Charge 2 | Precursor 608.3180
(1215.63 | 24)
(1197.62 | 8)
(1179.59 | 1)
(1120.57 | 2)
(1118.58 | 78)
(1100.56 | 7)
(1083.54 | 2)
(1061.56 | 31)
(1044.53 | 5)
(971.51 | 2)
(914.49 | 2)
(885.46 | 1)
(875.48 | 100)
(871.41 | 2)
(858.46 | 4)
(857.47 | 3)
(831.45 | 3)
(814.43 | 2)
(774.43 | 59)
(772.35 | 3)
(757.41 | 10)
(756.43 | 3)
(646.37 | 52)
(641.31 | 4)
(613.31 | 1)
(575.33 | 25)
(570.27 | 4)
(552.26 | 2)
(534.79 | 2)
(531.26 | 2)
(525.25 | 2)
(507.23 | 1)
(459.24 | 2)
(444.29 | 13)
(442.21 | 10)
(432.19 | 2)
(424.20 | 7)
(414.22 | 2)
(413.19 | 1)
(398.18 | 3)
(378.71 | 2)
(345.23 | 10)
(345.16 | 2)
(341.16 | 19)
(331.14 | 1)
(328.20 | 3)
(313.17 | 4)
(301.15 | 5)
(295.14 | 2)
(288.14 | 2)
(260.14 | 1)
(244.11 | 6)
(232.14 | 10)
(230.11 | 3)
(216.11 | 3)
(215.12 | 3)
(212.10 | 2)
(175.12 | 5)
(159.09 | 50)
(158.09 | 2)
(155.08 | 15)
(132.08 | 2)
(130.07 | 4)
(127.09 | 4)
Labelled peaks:
| m/z | ion |
|---|---|
| 175.12 | y1 |
| 232.14 | y2 |
| 345.23 | y3 |
| 444.29 | y4 |
| 575.33 | y5 |
| 646.37 | y6 |
| 774.43 | y7 |
| 875.48 | y8 |
| 1061.56 | y9 |
| 1118.58 | y10 |
| 155.08 | b2 |
| 341.16 | b3 |
| 442.21 | b4 |
| 570.27 | b5 |
| 641.31 | b6 |
| 772.35 | b7 |
| 871.41 | b8 |
| 158.09 | y1-NH3 |
| 215.12 | y2-NH3 |
| 328.20 | y3-NH3 |
| 757.41 | y7-NH3 |
| 857.47 | y8-H2O |
| 858.46 | y8-NH3 |
| 1044.53 | y9-NH3 |
| 424.20 | b4-H2O |
| 552.26 | b5-H2O |
| 127.09 | a2 |
| 313.17 | a3 |
| 613.31 | a6 |
| 1215.63 | p |
| 212.10 | internal TQ-H2O |
| 216.11 | internal GW-CO |
| 230.11 | internal TQ |
| 244.11 | internal GW |
| 260.14 | internal WT-CO |
| 288.14 | internal WT |
| 301.15 | internal TQA |
| 331.14 | internal QAM |
| 345.16 | internal GWT |
| 432.19 | internal TQAM |
| 159.09 | immonium W |
Assignment: PGWTQAMVIGR
Estimated confidence: 99%
Mods: none | Monoisotopic mass: 1214.6230 Da | Intensity explained: 91% | Backbone bonds with an ion: 10 of 10 | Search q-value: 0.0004 | Observed mass: 1214.621 Da | Cleavage: one end was not made by the enzyme | Order taken from the database: none

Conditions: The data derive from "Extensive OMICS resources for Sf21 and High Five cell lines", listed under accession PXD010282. Organisms in this study: Spodoptera frugiperda and Trichoplusia ni. Sample conditions: strain: High Five; material: cells; extract: tryptic peptides, high pH reversed-phase prefractionated; method: MaxQuant Andromeda peak list, HCD FTMS. The peptides come from proteins digested with trypsin. Fragment peaks have been charge-reduced to 1+ wherever their charge could be determined.